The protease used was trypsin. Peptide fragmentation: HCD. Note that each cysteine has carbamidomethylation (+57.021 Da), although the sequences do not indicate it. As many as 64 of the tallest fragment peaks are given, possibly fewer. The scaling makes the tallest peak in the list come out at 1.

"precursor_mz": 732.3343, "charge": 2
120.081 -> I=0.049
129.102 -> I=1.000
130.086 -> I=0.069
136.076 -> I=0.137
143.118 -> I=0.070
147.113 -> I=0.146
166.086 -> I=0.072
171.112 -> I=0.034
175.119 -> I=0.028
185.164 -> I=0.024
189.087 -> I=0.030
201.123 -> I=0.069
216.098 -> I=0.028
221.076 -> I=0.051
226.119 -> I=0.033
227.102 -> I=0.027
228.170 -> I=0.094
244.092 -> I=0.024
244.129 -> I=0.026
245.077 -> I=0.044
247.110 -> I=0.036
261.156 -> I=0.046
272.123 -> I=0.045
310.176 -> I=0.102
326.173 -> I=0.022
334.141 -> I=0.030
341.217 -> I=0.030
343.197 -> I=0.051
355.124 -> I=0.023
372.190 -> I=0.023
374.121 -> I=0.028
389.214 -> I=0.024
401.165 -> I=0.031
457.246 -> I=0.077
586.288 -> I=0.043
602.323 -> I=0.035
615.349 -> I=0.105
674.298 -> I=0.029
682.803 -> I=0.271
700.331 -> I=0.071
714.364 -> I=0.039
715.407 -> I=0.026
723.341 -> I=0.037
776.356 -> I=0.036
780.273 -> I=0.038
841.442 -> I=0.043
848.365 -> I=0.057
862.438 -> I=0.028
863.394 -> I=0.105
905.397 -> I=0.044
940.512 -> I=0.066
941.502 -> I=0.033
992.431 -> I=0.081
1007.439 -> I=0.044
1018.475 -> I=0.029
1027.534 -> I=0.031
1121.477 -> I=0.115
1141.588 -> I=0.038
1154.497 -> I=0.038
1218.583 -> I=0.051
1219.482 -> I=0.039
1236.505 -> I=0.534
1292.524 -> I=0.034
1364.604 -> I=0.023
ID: VKDEEYNEFYK
Certainty: 0.99
Matched intensity: 70%; Backbone bonds with an ion: 10 of 10; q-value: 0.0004; Precursor neutral mass: 1462.654 Da; Order not fixed by the main ion series: none
Identified fragments:
immonium F: 120.081
y1-H2O: 129.102
y1-NH3: 130.086
immonium Y: 136.076
y1: 147.113
int(NE-CO): 216.098
b2: 228.170
int(NE): 244.092
int(KD): 244.129
int(DE): 245.077
y2: 310.176
b3-NH3: 326.173
b3: 343.197
int(DEE): 374.121
y3: 457.246
y4: 586.288
y10-NH3^2: 674.298
y10^2: 682.803
y5: 700.331
p-H2O^2: 723.341
y6: 863.394
y7: 992.431
b8: 1007.439
y8: 1121.477
b9: 1154.497
y9-NH3: 1219.482
y9: 1236.505
y10: 1364.604